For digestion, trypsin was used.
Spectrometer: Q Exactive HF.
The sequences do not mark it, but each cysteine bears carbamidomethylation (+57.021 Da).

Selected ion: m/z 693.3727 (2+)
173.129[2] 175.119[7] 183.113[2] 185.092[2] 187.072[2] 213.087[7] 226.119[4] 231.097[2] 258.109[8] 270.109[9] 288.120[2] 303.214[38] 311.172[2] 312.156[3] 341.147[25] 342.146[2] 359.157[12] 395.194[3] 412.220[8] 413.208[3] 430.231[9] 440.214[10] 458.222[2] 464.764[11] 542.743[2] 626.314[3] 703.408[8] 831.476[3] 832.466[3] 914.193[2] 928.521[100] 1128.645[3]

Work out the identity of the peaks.
ion	m/z
y1 +R	175.119
y2 +K	303.214
y6	703.408
y7 +Q	831.476
y8 +P	928.521
y8^2+	464.764
y10 +TV	1128.645
b3 +AGE	258.109
b4 +T	359.157
b5 +V	458.222
b4-H2O	341.147
b5-H2O	440.214
a5	430.231
internal GE	187.072
internal ET-H2O	213.087
internal PQ	226.119
internal ET	231.097
internal GET-H2O	270.109
internal GET	288.120
internal PQATLD	626.314

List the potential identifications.
AGETVPQATLDKR, firm, 99%